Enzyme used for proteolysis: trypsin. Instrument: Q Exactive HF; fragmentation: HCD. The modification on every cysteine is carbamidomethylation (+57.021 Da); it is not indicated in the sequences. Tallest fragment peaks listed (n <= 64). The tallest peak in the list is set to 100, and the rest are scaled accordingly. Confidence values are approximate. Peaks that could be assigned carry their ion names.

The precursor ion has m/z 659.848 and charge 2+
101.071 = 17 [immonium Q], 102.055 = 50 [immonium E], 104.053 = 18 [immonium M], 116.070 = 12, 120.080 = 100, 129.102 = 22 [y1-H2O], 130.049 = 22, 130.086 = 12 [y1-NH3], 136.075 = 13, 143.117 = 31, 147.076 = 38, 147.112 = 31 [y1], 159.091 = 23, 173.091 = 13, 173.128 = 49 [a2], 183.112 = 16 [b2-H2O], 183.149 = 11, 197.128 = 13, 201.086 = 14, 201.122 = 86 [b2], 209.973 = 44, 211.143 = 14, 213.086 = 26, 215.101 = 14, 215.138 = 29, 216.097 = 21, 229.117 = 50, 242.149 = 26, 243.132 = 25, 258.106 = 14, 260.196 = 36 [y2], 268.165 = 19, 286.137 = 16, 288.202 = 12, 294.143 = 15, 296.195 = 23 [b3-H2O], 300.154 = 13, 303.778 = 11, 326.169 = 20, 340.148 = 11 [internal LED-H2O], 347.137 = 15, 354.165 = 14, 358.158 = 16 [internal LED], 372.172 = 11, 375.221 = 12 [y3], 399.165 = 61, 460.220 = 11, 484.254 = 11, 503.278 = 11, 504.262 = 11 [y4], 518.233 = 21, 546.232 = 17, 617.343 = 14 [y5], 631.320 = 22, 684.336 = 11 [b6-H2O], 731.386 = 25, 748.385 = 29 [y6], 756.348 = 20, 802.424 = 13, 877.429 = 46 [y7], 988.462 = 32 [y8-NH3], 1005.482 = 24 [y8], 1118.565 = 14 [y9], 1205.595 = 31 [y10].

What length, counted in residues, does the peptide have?
A total of 11 residues.

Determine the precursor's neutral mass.
Using (m/z − 1.00728) × 2, the mass is 1317.681 Da.

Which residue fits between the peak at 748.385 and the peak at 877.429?
The peaks are 129.044 apart, matching glutamate (E) with residue mass 129.043.

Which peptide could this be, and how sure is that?
ISLQEMLEDLK (99%)

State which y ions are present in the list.
y1, y2, y3, y4, y5, y6, y7, y8, y9 and y10.

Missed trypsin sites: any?
Missed sites: 0.

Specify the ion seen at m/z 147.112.
m/z 147.112: y1, the last residue (K), charge 1+.

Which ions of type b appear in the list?
b2.